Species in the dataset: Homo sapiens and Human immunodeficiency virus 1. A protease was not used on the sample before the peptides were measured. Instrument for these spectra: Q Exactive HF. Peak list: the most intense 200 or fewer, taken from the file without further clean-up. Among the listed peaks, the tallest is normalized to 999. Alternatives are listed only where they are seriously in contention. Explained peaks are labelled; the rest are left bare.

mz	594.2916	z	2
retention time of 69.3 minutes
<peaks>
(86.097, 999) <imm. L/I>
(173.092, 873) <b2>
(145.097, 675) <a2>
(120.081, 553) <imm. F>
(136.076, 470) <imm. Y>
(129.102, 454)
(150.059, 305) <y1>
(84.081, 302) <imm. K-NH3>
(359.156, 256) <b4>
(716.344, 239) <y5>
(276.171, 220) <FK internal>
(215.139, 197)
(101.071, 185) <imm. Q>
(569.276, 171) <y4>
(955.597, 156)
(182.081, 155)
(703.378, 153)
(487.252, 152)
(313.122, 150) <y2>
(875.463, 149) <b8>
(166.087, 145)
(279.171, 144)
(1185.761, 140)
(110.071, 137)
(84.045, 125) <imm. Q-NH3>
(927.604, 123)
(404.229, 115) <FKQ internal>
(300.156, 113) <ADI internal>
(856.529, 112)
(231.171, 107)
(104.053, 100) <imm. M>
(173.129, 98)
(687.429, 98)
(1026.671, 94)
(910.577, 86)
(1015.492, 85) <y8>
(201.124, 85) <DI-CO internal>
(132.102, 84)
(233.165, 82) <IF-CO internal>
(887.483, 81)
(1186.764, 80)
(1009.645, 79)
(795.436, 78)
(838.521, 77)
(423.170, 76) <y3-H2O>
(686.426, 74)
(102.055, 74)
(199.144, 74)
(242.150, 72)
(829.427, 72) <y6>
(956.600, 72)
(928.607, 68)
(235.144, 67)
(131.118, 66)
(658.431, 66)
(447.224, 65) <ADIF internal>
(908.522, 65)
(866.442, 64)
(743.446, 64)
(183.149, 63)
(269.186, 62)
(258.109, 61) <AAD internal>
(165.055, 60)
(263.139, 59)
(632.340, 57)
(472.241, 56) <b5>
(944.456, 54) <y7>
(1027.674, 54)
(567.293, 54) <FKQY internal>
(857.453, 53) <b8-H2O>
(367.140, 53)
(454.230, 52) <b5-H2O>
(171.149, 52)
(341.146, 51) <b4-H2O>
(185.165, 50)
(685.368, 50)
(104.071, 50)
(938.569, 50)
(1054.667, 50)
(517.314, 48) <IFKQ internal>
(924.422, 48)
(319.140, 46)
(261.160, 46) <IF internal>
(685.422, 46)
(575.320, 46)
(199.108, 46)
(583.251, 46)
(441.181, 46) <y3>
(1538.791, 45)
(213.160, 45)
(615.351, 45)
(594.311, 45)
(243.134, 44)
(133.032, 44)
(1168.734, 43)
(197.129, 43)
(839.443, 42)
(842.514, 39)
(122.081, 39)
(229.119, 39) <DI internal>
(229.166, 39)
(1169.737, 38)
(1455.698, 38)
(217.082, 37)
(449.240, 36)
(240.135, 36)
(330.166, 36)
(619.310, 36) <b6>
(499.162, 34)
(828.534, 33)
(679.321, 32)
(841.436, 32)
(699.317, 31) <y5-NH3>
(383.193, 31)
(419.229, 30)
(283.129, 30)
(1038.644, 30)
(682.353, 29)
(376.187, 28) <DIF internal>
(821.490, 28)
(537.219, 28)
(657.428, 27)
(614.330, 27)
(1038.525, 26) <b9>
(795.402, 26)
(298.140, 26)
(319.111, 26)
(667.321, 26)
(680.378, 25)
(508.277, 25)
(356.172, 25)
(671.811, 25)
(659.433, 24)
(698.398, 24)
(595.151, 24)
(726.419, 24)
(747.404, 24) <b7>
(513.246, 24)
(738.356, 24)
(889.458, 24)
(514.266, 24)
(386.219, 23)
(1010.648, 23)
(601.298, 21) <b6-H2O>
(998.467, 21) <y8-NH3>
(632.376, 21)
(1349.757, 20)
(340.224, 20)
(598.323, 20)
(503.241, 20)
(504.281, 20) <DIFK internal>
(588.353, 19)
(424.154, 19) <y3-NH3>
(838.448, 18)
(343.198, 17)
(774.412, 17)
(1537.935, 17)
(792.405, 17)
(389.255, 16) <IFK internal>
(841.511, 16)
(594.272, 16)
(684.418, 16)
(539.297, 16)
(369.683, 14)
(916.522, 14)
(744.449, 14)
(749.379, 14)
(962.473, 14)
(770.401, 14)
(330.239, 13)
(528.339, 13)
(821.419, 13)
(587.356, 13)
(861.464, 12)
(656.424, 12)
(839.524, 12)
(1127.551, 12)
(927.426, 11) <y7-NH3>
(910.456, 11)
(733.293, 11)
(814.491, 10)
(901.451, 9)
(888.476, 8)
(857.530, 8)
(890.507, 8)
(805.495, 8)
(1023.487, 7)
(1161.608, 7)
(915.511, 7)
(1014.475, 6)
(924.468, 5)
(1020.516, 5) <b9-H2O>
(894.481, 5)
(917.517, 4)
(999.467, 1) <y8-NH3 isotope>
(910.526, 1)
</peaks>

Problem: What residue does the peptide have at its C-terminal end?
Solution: That is methionine (M).

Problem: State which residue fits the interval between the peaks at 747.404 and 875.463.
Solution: The observed gap, 128.059, agrees with the residue mass of glutamine (Q), 128.059.

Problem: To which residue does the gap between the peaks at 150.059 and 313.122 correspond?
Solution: Spacing 163.063 -> tyrosine (Y), residue mass 163.063.

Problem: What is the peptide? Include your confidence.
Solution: TAADIFKQYM (very strong)

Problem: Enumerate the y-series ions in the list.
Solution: y1, y2, y3, y4, y5, y6, y7 and y8.

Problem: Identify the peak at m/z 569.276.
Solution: m/z 569.276 is due to y4, that is, the last 4 residues (KQYM), charge 1+.